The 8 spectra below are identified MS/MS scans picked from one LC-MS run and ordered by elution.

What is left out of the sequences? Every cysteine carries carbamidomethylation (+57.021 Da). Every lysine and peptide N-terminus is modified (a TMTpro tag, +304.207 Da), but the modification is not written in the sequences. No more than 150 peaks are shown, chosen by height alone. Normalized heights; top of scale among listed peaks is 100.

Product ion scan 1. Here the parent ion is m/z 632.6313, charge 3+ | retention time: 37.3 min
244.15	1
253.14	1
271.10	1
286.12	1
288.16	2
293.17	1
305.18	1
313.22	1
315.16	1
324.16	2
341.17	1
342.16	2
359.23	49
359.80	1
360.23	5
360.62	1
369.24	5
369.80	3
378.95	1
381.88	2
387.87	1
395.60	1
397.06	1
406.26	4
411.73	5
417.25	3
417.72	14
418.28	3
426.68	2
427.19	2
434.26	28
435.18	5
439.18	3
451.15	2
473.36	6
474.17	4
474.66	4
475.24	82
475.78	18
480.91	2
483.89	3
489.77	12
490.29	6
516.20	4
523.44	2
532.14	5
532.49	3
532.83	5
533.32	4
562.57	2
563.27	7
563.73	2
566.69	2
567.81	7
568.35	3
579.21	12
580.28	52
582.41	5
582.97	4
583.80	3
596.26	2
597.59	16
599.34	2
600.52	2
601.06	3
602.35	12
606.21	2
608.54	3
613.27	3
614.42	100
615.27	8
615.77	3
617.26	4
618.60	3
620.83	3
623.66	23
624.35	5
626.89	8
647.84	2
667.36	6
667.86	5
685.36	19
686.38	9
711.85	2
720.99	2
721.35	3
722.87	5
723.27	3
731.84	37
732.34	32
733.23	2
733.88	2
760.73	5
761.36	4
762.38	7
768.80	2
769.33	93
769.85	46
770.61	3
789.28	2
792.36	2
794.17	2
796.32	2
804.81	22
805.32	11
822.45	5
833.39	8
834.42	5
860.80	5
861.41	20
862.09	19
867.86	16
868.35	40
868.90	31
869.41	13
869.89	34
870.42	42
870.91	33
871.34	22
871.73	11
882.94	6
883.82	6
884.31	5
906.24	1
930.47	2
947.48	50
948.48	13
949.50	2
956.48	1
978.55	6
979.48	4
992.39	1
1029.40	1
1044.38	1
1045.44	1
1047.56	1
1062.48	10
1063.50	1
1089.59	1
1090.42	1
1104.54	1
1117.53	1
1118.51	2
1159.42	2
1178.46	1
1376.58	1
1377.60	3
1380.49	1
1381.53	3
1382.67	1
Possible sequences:
1) EERDDNACQDALR, probability 99%
What each peak is: [(288.16, "y2"), (359.23, "y3"), (406.26, "a1"), (417.25, "y7++"), (434.26, "b1"), (435.18, "b1 iso1"), (475.24, "b5++"), (563.27, "b2"), (567.81, "b7++"), (602.35, "y5"), (647.84, "b8++"), (667.36, "y11++"), (711.85, "b9++"), (731.84, "y12++"), (762.38, "y6"), (769.33, "b10++"), (804.81, "b11++"), (833.39, "y7"), (861.41, "b12++"), (947.48, "y8"), (948.48, "y8 iso1"), (1062.48, "y9")]

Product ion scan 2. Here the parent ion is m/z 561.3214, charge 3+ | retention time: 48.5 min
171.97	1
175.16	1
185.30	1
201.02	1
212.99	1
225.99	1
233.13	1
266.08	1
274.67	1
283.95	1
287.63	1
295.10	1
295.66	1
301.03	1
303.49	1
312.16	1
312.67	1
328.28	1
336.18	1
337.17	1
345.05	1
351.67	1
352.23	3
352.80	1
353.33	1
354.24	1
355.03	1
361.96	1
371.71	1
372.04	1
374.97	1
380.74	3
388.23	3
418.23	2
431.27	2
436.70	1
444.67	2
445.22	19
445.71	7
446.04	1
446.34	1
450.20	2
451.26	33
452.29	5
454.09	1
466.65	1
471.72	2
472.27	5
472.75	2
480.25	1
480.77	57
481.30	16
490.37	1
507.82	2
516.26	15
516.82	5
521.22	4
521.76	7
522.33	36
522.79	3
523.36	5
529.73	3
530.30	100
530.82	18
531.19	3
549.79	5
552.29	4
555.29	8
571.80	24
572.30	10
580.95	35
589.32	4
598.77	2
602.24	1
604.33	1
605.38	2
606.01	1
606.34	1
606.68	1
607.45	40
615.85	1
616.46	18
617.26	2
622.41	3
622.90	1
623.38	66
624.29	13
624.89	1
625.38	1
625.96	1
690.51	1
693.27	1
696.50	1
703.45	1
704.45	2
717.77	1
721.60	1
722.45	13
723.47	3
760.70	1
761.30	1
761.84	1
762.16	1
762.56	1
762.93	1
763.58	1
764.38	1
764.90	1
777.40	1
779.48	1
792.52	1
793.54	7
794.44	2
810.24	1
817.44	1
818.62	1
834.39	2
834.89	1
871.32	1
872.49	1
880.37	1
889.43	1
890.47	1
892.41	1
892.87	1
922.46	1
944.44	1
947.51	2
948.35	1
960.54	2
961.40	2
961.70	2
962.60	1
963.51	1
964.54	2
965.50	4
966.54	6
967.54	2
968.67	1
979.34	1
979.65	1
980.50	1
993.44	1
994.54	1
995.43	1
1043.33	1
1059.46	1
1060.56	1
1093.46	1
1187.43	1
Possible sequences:
1) FHNGEAVTAK, probability 99%
What each peak is: [(352.23, "b3++"), (380.74, "b4++"), (388.23, "y5-H2O++"), (445.22, "b5++"), (451.26, "y1"), (471.72, "b6-H2O++"), (480.77, "b6++"), (521.22, "b7-H2O++"), (522.33, "y2"), (530.30, "b7++"), (571.80, "b8-H2O++"), (580.95, "b8++"), (589.32, "b2"), (616.46, "b9++"), (623.38, "y3"), (624.29, "y3 iso1"), (704.45, "y4-H2O"), (722.45, "y4"), (723.47, "y4 iso1"), (793.54, "y5"), (794.44, "y5 iso1")]

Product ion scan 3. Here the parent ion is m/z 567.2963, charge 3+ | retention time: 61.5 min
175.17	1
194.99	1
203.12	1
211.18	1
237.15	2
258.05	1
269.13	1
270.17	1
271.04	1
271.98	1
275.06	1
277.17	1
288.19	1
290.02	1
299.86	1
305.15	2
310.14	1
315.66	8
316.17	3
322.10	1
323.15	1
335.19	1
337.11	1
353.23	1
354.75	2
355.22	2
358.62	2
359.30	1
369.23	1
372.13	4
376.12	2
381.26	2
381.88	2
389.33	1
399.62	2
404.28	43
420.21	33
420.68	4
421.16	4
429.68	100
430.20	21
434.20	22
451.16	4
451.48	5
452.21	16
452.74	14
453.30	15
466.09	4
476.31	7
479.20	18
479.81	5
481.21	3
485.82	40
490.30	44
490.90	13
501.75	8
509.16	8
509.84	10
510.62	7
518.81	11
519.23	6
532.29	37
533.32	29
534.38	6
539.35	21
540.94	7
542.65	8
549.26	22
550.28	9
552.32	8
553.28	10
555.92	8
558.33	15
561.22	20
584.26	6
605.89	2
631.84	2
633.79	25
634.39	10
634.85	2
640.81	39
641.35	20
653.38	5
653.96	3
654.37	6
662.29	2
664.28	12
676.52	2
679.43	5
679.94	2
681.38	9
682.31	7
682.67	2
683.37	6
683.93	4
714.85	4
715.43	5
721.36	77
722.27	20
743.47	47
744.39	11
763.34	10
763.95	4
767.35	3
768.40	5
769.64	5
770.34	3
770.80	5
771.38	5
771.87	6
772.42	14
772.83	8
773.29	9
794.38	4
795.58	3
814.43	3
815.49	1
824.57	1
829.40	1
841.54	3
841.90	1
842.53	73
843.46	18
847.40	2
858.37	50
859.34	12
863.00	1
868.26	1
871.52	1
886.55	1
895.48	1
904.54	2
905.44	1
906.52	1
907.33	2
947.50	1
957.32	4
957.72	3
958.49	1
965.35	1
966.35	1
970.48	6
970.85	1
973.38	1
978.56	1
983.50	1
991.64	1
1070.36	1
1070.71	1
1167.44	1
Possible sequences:
1) DLPLVHGDDVCR, probability 99%
What each peak is: [(420.21, "b1"), (429.68, "y7++"), (434.20, "y3"), (479.20, "y8++"), (490.30, "b6++"), (509.84, "b7-H2O++"), (518.81, "b7++"), (549.26, "y4"), (550.28, "y4 iso1"), (584.26, "y10++"), (633.79, "b9++"), (640.81, "y11++"), (664.28, "y5"), (721.36, "y6"), (722.27, "y6 iso1"), (743.47, "b4"), (744.39, "b4 iso1"), (763.34, "b11++"), (842.53, "b5"), (843.46, "b5 iso1"), (858.37, "y7"), (859.34, "y7 iso1")]

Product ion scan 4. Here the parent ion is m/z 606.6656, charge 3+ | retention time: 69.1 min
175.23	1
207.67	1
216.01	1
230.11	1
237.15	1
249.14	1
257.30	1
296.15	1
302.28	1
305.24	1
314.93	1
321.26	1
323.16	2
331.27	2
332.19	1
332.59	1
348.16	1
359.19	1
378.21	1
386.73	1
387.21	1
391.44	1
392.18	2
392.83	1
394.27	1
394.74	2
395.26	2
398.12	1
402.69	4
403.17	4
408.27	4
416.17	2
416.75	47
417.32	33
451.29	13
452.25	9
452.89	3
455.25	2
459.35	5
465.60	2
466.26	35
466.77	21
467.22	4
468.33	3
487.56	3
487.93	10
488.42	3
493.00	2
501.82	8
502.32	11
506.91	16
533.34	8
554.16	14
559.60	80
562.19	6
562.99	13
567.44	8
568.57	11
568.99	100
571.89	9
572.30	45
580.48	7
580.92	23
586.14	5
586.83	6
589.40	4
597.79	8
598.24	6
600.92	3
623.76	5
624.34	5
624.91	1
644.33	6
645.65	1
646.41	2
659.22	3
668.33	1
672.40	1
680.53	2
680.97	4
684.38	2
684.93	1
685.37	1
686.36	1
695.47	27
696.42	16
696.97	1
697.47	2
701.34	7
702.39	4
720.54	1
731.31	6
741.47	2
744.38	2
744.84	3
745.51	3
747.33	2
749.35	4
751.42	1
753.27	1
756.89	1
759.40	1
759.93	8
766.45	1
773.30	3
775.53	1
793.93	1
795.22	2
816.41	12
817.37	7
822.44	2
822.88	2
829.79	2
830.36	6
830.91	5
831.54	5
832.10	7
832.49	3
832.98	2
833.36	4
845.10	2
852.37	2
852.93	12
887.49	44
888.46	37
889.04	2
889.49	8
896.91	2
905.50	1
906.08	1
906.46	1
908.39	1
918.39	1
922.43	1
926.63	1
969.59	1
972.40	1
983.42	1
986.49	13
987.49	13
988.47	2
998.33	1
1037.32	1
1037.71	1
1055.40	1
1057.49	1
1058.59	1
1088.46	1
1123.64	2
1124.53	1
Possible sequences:
1) YVQHVADELQGVR, probability 99%
What each peak is: [(331.27, "y3"), (416.75, "b4++"), (451.29, "y12+++"), (459.35, "y4"), (466.26, "b5++"), (501.82, "b6++"), (559.60, "b7++"), (567.44, "b2"), (572.30, "y5"), (623.76, "b8++"), (695.47, "b3"), (701.34, "y6"), (744.38, "b10++"), (816.41, "y7"), (817.37, "y7 iso1"), (822.44, "b12++"), (887.49, "y8"), (986.49, "y9")]

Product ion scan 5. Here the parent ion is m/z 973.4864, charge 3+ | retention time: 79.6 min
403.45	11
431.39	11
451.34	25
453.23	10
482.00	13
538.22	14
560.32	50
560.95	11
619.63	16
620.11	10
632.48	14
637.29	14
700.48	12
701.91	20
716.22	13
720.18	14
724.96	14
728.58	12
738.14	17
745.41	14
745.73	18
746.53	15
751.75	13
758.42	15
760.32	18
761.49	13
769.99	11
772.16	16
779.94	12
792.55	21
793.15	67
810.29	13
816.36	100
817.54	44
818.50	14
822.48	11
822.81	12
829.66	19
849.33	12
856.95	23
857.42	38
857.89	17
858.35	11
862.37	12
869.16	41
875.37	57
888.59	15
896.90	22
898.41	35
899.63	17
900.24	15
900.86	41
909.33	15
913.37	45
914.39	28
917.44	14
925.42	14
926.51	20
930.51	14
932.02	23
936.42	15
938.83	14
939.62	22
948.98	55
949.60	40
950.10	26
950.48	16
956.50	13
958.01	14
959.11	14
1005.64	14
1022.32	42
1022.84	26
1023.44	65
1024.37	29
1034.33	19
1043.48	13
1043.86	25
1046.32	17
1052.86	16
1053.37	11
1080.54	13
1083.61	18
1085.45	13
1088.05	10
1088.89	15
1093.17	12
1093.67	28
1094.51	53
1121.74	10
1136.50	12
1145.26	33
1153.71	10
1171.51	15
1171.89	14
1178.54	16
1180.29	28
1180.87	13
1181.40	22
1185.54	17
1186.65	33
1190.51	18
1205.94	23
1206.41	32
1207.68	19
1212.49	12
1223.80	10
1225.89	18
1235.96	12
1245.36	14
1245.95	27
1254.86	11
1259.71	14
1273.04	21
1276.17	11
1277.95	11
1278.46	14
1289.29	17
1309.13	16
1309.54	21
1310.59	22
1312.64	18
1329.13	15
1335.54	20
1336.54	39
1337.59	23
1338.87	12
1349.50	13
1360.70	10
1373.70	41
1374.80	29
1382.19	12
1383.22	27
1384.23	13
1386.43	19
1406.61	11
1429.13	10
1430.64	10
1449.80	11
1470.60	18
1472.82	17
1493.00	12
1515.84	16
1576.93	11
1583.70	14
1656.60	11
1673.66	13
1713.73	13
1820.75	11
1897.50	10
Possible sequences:
1) AALGQAPQEDGQLELAFDEAEQQR, probability 99%
What each peak is: [(560.32, "y4 or b3"), (724.96, "y12++"), (745.41, "b5"), (760.32, "y6"), (792.55, "b13++"), (816.36, "b6"), (857.42, "b14++"), (875.37, "y7"), (913.37, "b7 or b15++"), (939.62, "y16++"), (948.98, "b16++"), (1022.32, "y8"), (1023.44, "b8-H2O"), (1024.37, "b8-H2O iso1"), (1180.29, "b20++ or y21++"), (1206.41, "y10"), (1335.54, "y11"), (1470.60, "b12"), (1583.70, "b13")]

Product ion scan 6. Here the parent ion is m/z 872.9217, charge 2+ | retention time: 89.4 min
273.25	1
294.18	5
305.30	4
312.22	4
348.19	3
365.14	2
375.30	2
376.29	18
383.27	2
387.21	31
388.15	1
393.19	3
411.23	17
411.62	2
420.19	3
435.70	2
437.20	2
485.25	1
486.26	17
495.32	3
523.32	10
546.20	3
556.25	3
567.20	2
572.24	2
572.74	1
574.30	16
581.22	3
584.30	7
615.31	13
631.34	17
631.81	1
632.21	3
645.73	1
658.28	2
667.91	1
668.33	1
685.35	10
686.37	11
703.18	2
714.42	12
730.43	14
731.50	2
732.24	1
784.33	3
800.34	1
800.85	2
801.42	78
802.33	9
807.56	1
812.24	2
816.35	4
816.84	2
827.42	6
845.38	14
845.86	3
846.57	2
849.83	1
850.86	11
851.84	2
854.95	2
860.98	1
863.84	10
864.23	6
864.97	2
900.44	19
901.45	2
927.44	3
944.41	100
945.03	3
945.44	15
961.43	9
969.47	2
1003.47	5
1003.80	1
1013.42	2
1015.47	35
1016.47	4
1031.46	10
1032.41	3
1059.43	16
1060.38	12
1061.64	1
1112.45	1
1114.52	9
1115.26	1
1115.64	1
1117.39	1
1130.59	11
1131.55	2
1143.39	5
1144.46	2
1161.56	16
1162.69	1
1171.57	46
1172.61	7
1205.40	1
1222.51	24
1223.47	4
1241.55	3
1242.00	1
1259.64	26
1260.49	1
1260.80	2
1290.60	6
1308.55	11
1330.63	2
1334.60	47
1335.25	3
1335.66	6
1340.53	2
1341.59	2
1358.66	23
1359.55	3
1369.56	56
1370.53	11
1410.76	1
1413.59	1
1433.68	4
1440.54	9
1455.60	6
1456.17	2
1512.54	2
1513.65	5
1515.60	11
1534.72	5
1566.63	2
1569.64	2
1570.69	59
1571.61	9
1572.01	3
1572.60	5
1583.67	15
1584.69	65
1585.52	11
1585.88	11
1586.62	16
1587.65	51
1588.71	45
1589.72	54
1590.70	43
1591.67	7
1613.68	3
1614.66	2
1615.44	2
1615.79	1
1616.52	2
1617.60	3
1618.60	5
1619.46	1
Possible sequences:
1) AFYDCVTFFDR, probability 98%
What each peak is: [(348.19, "a1"), (376.29, "b1"), (420.19, "y3-NH3"), (495.32, "a2"), (523.32, "b2"), (584.30, "y4"), (685.35, "y5"), (686.37, "b3"), (801.42, "b4"), (802.33, "b4 iso1"), (863.84, "parent-H2O++"), (927.44, "y7-NH3"), (944.41, "y7"), (961.43, "b5"), (1059.43, "y8"), (1060.38, "y8 iso1"), (1161.56, "b7"), (1162.69, "b7 iso1"), (1222.51, "y9"), (1223.47, "y9 iso1"), (1290.60, "b8-H2O"), (1308.55, "b8"), (1369.56, "y10"), (1370.53, "y10 iso1"), (1455.60, "b9"), (1570.69, "b10"), (1571.61, "b10 iso1")]

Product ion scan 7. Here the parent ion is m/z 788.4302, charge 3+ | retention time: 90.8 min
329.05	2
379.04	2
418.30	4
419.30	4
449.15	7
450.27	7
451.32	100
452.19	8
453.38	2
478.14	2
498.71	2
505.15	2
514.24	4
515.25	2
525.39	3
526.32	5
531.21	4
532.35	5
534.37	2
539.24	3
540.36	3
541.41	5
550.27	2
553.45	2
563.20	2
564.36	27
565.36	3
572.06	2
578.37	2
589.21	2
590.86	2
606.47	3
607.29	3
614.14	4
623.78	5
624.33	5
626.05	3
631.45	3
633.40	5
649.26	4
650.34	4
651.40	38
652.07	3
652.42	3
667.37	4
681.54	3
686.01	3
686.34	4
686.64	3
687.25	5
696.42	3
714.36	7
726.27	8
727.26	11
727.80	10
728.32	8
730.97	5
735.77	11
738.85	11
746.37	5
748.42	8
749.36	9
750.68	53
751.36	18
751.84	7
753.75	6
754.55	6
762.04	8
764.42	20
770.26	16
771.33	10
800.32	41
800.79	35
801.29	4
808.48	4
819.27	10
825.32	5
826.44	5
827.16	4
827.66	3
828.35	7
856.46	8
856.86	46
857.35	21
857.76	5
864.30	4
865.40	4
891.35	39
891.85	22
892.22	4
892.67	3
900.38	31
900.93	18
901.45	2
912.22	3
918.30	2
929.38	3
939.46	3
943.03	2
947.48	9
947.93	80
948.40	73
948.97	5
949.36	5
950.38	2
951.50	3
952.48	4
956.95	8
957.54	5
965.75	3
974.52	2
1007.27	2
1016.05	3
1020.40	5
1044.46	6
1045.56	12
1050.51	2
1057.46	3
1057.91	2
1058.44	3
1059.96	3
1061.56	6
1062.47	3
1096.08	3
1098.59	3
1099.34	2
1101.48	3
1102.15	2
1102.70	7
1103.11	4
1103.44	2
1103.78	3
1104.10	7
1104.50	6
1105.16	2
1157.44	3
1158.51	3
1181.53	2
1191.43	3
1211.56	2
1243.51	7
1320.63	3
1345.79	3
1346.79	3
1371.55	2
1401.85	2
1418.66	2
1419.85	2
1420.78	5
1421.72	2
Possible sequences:
1) TNFFDQGEQEVLSIK, probability 99%
What each peak is: [(451.32, "y1"), (452.19, "y1 iso1"), (564.36, "y2"), (565.36, "y2 iso1"), (651.40, "y3"), (667.37, "b3"), (750.68, "b10++"), (764.42, "y4"), (800.32, "b11++"), (856.86, "b12++"), (891.35, "b13-H2O++"), (900.38, "b13++"), (929.38, "b5"), (947.93, "b14-H2O++"), (1057.46, "b6"), (1243.51, "b8"), (1371.55, "b9")]

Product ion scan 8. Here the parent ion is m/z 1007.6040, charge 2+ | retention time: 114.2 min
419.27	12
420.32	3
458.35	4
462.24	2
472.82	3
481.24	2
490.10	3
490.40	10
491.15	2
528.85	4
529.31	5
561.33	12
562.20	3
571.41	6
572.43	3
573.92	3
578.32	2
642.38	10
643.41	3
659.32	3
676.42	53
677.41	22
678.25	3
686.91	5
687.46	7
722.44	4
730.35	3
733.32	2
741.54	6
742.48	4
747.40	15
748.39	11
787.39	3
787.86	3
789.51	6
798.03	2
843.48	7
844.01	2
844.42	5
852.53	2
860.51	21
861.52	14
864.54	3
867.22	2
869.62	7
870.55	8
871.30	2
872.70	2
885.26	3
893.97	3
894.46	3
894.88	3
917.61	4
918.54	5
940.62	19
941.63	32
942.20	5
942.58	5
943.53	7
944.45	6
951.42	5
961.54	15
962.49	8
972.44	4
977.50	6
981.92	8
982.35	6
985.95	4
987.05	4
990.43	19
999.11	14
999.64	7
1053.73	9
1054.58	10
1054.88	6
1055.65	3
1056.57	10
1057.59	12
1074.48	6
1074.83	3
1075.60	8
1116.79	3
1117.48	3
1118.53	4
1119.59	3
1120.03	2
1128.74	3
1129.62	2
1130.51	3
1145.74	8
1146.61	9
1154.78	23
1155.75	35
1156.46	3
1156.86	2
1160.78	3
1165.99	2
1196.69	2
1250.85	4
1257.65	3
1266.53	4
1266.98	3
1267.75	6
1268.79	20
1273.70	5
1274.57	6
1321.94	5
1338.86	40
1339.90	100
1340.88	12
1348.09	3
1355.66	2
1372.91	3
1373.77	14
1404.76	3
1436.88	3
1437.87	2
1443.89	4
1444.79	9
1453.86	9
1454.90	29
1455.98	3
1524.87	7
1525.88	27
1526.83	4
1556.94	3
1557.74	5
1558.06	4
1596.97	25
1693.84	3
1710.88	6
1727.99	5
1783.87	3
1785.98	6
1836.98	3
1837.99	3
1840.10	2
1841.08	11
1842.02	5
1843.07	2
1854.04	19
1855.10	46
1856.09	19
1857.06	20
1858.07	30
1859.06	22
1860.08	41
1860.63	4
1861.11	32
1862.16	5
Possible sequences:
1) NAADALTIAQVALGLLR, probability 99%
What each peak is: [(419.27, "b1"), (420.32, "b1 iso1"), (458.35, "y4"), (490.40, "b2"), (561.33, "b3"), (562.20, "b3 iso1"), (571.41, "y5"), (572.43, "y5 iso1"), (642.38, "y6"), (643.41, "y6 iso1"), (659.32, "b4-NH3"), (676.42, "b4"), (677.41, "b4 iso1"), (730.35, "b5-NH3"), (741.54, "y7"), (742.48, "y7 iso1"), (747.40, "b5"), (843.48, "b6-NH3"), (852.53, "y8-NH3"), (860.51, "b6"), (861.52, "b6 iso1"), (869.62, "y8"), (940.62, "y9"), (943.53, "b7-H2O"), (961.54, "b7"), (962.49, "b7 iso1"), (1053.73, "y10"), (1056.57, "b8-H2O"), (1057.59, "b8-NH3"), (1128.74, "b9-NH3"), (1129.62, "b9-NH3 iso1"), (1145.74, "b9"), (1154.78, "y11"), (1250.85, "y12-NH3"), (1267.75, "y12"), (1273.70, "b10"), (1338.86, "y13"), (1372.91, "b11"), (1436.88, "y14-NH3"), (1437.87, "y14-NH3 iso1"), (1443.89, "b12"), (1453.86, "y14"), (1524.87, "y15"), (1556.94, "b13"), (1596.97, "b14-NH3"), (1840.10, "b16")]

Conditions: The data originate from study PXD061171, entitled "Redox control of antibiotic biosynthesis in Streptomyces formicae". Organism(s): Streptomyces formicae. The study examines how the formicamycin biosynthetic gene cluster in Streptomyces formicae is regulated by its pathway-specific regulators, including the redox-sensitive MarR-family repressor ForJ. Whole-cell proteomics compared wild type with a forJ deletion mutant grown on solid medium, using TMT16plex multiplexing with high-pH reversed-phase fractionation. Sample details: material: whole-cell biomass; medium: SFM agar; time: 5 days growth. enzyme=trypsin. Instrument: Orbitrap Eclipse; fragmentation: CID. Low-resolution MS/MS; allow 0.5 m/z on fragment masses.